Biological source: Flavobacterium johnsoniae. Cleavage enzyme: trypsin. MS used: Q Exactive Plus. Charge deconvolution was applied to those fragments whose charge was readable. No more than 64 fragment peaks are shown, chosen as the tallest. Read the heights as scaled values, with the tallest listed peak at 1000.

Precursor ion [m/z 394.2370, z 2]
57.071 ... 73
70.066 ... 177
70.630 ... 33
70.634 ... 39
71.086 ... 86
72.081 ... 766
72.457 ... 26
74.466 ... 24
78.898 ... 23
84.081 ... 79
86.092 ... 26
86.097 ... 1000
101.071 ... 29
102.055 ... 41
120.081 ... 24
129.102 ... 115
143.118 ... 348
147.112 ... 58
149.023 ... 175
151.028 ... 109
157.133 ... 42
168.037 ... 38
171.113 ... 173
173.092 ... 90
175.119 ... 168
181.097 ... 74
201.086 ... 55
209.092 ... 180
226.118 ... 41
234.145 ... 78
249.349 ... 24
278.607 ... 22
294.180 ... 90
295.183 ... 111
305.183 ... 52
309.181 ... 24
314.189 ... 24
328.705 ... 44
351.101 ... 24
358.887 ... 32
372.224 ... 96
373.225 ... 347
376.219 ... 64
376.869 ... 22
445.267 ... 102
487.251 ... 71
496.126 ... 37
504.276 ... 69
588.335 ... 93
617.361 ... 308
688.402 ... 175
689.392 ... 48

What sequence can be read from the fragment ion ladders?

The precursor m/z of 394.2370 at charge 2+ translates to a neutral mass of 786.459 Da.

y ladder from the C-terminus, baseline water + proton = 19.018:
y1 147.112: +128.094 = K
y2 234.145: +87.033 = S
y3 305.183: +71.038 = A
y4 376.219: +71.036 = A
y5 504.276: +128.057 = Q
y6 617.361: +113.085 = L/I
y7 688.402: +71.041 = A
The whole peptide (MH+) lies 99.06 above the last y ion, matching V

The spectrum matches VALQAASK, whose calculated mass is 786.460 Da. The steps do not tell L from I, so the letters chosen there are not shown by the ladders.

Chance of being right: 0.99
Annotated peaks:
- imm L/I, 86.097
- imm V, 72.081
- a2, 143.118
- y6, 617.361
- y7, 688.402
- b2, 171.113
- y1-H2O, 129.102
- imm K-NH3, 84.081
- y2, 234.145
- y5-NH3, 487.251
- y5, 504.276
- y4, 376.219
- y1, 147.112
- y3, 305.183
- imm Q, 101.071
- y6^2+, 309.181